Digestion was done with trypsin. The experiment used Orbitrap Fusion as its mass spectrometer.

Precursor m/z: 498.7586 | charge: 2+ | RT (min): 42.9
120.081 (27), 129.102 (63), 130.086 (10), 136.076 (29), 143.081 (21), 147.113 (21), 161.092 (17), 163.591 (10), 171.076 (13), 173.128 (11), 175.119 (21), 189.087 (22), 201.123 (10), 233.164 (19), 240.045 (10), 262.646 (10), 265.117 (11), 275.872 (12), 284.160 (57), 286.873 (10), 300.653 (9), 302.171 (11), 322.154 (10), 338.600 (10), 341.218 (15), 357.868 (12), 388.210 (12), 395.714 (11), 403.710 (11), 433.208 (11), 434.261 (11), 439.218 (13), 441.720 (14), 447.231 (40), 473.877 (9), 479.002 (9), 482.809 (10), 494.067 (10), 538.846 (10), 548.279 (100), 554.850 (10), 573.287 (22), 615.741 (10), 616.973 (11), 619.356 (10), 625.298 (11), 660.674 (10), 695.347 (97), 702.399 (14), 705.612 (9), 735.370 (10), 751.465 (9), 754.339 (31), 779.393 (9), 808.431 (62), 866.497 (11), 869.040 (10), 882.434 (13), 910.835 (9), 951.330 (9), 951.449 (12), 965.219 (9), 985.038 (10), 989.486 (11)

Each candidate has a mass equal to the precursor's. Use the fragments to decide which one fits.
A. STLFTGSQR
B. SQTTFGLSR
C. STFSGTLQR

Option A.

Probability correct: 99%
Ion assignments: F immonium = 120.081 | a2 = 161.092 | b2-H2O = 171.076 | y1 = 175.119 | b2 = 189.087 | b3-H2O = 284.160 | b3 = 302.171 | y7-H2O++ = 395.714 | y4 = 447.231 | y5 = 548.279 | y6 = 695.347 | y7 = 808.431